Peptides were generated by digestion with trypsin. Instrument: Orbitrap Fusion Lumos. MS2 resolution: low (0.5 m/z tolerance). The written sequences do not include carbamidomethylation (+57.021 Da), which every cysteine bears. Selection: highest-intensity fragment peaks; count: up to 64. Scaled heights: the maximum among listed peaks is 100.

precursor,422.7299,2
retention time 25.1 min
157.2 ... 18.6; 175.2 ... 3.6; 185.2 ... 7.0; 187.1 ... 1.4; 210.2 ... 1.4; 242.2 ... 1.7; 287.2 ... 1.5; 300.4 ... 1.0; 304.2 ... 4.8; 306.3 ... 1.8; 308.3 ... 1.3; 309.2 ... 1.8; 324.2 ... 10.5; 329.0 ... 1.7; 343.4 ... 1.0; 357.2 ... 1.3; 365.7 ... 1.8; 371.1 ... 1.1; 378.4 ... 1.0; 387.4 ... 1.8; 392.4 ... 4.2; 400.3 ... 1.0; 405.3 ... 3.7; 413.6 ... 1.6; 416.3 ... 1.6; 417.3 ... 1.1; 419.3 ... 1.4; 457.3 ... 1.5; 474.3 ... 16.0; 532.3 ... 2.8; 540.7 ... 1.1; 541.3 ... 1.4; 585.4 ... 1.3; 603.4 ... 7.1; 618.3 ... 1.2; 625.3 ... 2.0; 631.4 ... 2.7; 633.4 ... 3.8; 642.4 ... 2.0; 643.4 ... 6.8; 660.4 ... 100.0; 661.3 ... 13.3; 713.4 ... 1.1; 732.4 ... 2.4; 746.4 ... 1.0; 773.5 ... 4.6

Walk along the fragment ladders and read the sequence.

Precursor m/z 422.7299 at 2+ works out to 843.445 Da neutral mass.

y ladder (C-terminus first), start = water + proton (19.018):
y1 175.2: +156.2 = R
y2 304.2: +129.0 = E
y4 474.3: +170.1 = a mass that would fit A + V, or G + L/I
y5 603.4: +129.1 = E
y6 660.4: +57.0 = G
y7 773.5: +113.1 = L/I
MH+ exceeds the last y ion by 71.0, corresponding to A

What the steps support is ALGE[170.1]ER; they leave the rest open. L stands for leucine or isoleucine, which have the same mass.

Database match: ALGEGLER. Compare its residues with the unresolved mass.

The gap of 170.1 is GL, calculated 170.106.
Total: 843.445 Da calculated, 843.445 Da from the precursor.

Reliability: 0.99
Identified fragments: 660.4 (y6) | 157.2 (a2) | 474.3 (y4) | 661.3 (y6 isotope) | 603.4 (y5) | 185.2 (b2) | 643.4 (y6-NH3) | 304.2 (y2) | 773.5 (y7) | 175.2 (y1)